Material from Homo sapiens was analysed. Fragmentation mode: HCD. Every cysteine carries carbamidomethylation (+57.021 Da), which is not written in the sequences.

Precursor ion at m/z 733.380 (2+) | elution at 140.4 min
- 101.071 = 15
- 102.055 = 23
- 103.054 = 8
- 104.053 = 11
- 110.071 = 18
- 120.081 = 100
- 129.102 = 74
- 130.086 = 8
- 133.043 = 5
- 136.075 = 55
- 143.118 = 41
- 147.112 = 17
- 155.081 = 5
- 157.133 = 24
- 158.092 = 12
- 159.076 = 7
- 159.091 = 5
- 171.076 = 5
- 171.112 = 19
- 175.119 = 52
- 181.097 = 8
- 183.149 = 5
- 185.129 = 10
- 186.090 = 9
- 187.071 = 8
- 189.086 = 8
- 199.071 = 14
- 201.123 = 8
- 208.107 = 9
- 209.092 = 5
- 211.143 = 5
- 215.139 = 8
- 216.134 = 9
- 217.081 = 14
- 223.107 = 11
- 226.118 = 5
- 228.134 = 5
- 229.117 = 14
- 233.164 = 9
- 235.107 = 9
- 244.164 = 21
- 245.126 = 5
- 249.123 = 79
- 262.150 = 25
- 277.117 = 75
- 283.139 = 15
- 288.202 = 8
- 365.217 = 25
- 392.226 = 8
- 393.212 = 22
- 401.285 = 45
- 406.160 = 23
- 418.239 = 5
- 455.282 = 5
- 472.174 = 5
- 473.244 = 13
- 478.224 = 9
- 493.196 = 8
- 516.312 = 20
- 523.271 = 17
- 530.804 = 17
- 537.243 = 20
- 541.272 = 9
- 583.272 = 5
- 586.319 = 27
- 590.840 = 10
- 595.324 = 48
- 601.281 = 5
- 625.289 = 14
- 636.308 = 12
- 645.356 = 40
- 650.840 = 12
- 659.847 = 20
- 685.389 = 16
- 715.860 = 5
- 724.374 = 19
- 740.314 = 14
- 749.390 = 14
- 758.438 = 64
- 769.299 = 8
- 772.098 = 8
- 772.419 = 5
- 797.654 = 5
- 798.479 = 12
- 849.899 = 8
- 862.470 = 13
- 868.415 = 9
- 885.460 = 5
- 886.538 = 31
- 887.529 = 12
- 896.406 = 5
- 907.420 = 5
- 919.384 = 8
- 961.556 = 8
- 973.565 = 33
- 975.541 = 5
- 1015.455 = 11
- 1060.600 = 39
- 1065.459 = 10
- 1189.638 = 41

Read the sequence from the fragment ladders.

The uncharged mass of the precursor at m/z 733.380 (2+) is 1464.745 Da.

y-ion ladder, read starting at the C-terminus, from H2O plus a proton (19.018):
y1 175.119: +156.101 = R
y2 288.202: +113.083 = L/I
y3 401.285: +113.083 = L/I
y4 516.312: +115.027 = D
y5 645.356: +129.044 = E
y6 758.438: +113.082 = L/I
y7 886.538: +128.100 = K
y8 973.565: +87.027 = S
y9 1060.600: +87.035 = S
y10 1189.638: +129.038 = E
Remaining mass between the last y ion and MH+: 276.11 = a gap, perhaps E + F

The b-ion series, read from the N-terminus, with a start of 1.007 (one proton):
b2 277.117: +276.110 = a gap, perhaps E + F
b3 406.160: +129.043 = E
b4 493.196: +87.036 = S

From these steps alone: (276.110 Da)ESSKLEDLLR. I and L are not distinguished.

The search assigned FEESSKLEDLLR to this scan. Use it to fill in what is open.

276.110 = FE (calculated 276.111)
Calculated mass 1464.746 Da; observed 1464.745 Da.

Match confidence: 99%
Fragment ions: {"y1 +R": 175.119, "y2 +L": 288.202, "y3 +L": 401.285, "y4 +D": 516.312, "y5 +E": 645.356, "y6 +L": 758.438, "y7 +K": 886.538, "y8 +S": 973.565, "y9 +S": 1060.600, "y9²⁺": 530.804, "y10 +E": 1189.638, "y10²⁺": 595.324, "y11²⁺ +E": 659.847, "b2 +FE": 277.117, "b3 +E": 406.160, "b4 +S": 493.196, "y1-NH3": 158.092, "y10-H2O²⁺": 586.319, "y11-H2O²⁺": 650.840, "a2": 249.123, "precursor-H2O²⁺": 724.374, "internal-ES-CO": 189.086, "internal-ES-H2O": 199.071, "internal-DL-CO": 201.123, "internal-SK": 216.134, "internal-ES": 217.081, "internal-DL": 229.117, "immonium E": 102.055, "immonium F": 120.081}